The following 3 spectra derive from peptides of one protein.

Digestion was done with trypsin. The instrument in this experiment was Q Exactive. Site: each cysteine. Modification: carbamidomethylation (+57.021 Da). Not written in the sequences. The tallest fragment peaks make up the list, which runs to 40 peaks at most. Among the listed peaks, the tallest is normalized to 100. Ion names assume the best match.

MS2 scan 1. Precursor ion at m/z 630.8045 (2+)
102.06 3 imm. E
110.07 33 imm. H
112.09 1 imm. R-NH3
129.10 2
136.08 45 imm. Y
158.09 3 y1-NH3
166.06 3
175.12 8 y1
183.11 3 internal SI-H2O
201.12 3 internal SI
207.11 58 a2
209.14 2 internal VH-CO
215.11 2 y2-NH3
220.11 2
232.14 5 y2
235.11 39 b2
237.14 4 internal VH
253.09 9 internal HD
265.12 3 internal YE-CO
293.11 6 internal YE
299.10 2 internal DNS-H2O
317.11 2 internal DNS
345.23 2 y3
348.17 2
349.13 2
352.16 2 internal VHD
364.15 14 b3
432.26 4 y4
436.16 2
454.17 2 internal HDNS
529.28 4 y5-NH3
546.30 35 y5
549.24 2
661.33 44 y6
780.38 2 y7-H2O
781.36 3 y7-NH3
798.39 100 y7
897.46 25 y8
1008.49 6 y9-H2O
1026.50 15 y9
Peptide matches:
* AYEVHDNSIGR | very strong, 99%

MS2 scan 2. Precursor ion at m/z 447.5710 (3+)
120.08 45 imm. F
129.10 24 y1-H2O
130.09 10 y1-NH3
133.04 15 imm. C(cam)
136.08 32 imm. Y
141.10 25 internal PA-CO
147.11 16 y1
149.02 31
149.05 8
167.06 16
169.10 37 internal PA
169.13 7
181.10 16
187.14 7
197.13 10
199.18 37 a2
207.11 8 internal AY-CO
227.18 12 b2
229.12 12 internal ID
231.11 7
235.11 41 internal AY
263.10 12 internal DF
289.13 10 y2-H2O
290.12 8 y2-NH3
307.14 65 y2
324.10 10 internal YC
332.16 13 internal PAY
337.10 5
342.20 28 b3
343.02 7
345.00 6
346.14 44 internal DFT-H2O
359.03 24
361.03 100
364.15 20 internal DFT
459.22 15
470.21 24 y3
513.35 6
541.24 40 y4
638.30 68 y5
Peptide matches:
* IIDFTLPAYCK | very strong, 99%

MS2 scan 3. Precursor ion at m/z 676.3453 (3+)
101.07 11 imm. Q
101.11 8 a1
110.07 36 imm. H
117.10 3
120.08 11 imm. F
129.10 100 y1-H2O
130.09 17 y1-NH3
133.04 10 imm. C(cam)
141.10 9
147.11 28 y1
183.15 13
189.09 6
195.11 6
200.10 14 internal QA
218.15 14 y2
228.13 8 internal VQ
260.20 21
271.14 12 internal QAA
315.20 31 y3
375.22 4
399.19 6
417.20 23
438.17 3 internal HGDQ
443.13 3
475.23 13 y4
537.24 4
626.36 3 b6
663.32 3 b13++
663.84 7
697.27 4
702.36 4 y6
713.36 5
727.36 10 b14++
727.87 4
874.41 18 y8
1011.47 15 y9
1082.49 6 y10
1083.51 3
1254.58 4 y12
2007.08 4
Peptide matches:
* KVQAAQFTAAHGDQVCPAK | very strong, 99%

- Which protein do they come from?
  Alkyl hydroperoxide reductase C (HMPREF9195_01666, A0AA87TEP1, Treponema medium).

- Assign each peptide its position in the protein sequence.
  IIDFTLPAYCK (9-19), AYEVHDNSIGR (134-144), KVQAAQFTAAHGDQVCPAK (152-170).

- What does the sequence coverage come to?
  22% of the sequence (41 out of 188 residues).